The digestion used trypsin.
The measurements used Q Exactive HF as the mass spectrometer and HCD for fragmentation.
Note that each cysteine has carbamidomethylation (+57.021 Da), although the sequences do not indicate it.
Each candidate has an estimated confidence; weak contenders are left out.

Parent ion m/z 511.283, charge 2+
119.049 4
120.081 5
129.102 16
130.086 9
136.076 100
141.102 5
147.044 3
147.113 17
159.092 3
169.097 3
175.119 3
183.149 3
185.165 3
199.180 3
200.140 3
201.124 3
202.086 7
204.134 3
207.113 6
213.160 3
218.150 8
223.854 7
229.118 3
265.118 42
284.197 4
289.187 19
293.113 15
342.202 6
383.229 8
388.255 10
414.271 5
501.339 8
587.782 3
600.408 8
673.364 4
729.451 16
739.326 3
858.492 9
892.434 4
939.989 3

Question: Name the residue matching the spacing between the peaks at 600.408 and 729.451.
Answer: The spacing of 129.043 matches glutamate (E), whose residue mass is 129.043.

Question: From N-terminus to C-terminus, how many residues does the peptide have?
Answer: 9 amino acid residues.

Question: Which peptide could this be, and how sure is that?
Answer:
1. YEEVLVAAK: confident

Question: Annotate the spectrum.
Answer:
y1-18	129.102
y1-17	130.086
imm. Y	136.076
y1	147.113
internal-VL-28	185.165
y2-18	200.140
y2-17	201.124
internal-VL	213.160
y2	218.150
internal-EV	229.118
a2	265.118
internal-LVA	284.197
y3	289.187
b2	293.113
internal-EVL	342.202
y4	388.255
y5	501.339
y6	600.408
y7	729.451
y8	858.492

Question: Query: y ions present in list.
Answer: y1, y2, y3, y4, y5, y6, y7 and y8.